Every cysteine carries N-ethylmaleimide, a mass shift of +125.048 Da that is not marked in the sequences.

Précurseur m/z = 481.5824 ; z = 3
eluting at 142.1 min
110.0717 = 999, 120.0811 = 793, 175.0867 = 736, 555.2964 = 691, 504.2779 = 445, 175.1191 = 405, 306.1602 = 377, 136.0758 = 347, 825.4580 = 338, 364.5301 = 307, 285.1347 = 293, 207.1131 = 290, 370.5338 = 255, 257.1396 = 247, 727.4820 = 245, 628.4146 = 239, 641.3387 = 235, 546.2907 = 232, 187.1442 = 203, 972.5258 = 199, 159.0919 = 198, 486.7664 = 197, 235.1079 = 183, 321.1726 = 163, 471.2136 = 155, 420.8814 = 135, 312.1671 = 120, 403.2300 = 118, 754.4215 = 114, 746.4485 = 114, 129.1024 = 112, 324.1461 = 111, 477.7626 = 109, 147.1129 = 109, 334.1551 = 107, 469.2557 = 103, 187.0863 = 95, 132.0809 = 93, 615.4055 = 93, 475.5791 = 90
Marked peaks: Imm-H = 110.0717, Imm-F = 120.0811, Imm-W = 159.0919, y(1) = 175.1191, int. HF-CO = 257.1396, int. HF = 285.1347, a(2) = 306.1602, y(5)-H2O²⁺ = 312.1671, y(5)²⁺ = 321.1726, int. WH = 324.1461, b(2) = 334.1551, y(9)³⁺ = 370.5338, y(3) = 403.2300, int. HFAL = 469.2557, b(3) = 471.2136, prec-H2O³⁺ = 475.5791, y(8)-H2O²⁺ = 477.7626, y(8)²⁺ = 486.7664, y(4) = 504.2779, y(9)-H2O²⁺ = 546.2907, y(9)²⁺ = 555.2964, y(5) = 641.3387, y(6) = 754.4215, y(7) = 825.4580, y(8) = 972.5258
Proposed sequence: FWHFALHTLDR
Reliability: firm
Modified residues: none | Theoretical neutral mass: 1441.7255 Da | Error: -0.1 ppm | Backbone bonds with an ion: 8 of 10 | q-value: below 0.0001 | Source protein: E3 SUMO-protein ligase RanBP2 (Nup358, A0A0B4K7J2) | Residues: 242-252 | Residues whose order the peaks leave open: F1-W2, L9-D10

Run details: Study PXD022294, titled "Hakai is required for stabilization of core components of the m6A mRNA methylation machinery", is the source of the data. organism=Drosophila melanogaster. Recorded for this sample: strain: S2R+; material: cells; genotype: control knockdown (lacZ dsRNA). The peptides come from proteins digested with trypsin. The spectra come from Q Exactive Plus, and fragmentation was by HCD.